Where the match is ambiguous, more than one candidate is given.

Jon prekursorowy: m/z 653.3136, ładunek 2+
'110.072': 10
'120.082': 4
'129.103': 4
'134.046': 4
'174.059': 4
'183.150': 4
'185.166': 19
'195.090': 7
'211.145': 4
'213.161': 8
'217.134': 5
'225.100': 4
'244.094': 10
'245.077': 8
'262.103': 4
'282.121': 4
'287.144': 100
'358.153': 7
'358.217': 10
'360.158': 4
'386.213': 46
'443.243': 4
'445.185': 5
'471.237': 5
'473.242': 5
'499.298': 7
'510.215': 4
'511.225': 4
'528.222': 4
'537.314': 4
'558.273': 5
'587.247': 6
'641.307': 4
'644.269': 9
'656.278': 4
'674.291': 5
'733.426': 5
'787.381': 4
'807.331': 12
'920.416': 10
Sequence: [Acetyl]-MLVLYGHSTQD
Match confidence: 99%
Runners-up: none
PTMs: acetylation on the N-terminus
Formula: C57H88N14O19S
Theoretical neutral mass: 1304.6071 Da
Protein's organism: Homo sapiens
Neutral mass: 1304.613 Da
Assignments: [(110.072, "imm(H)"), (134.046, "y1+"), (174.059, "b1+"), (185.166, "int. LV-CO"), (195.090, "int. GH"), (213.161, "int. LV"), (225.100, "int. HS"), (244.094, "y2-H2O+"), (245.077, "y2-NH3+"), (262.103, "y2+"), (282.121, "int. GHS"), (287.144, "b2+"), (358.153, "int. YGH"), (358.217, "a3+"), (386.213, "b3+"), (445.185, "int. YGHS"), (471.237, "int. LYGH"), (499.298, "b4+"), (558.273, "y10-NH3++"), (587.247, "y5+"), (644.269, "y6+"), (807.331, "y7+"), (920.416, "y8+")]

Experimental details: Derived from Homo sapiens. Peptides were fragmented with HCD.